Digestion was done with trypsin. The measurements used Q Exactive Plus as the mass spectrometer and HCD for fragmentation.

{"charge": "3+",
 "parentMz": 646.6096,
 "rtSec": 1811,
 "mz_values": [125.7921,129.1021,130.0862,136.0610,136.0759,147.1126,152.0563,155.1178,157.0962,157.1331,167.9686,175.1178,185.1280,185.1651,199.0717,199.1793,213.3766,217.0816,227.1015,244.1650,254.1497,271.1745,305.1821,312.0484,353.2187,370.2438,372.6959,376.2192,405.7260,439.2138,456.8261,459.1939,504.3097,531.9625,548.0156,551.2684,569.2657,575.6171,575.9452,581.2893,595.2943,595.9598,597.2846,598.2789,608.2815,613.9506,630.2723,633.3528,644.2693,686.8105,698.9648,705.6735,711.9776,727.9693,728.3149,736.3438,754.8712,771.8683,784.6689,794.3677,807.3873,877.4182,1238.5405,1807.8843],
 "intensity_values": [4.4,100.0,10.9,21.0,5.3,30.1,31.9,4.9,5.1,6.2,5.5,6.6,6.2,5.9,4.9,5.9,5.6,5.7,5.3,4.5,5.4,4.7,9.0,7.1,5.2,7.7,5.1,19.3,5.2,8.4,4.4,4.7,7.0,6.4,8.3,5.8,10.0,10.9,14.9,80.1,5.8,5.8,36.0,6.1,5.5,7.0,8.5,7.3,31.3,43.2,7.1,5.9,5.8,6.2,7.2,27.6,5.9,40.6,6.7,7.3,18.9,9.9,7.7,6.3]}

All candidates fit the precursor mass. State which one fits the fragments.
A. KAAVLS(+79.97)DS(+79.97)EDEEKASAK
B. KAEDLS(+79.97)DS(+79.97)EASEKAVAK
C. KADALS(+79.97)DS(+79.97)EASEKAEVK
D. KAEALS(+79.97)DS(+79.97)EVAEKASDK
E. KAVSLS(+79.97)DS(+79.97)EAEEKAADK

Choose A, KAAVLS(+79.97)DS(+79.97)EDEEKASAK. Count of matched b and y ions: 9 for A, 1 for B, 1 for C, 1 for D and 1 for E.

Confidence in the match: confident
Annotated peaks: y1-H2O = 129.1021 | y1-NH3 = 130.0862 | y1 = 147.1126 | b3-NH3 = 254.1497 | b3 = 271.1745 | y3 = 305.1821 | b4-NH3 = 353.2187 | b4 = 370.2438 | y7-H2O++ = 372.6959 | y4 = 376.2192 | y8++ = 439.2138 | y5 = 504.3097 | parent-H3PO4+++ = 613.9506 | y6 = 633.3528 | y8 = 877.4182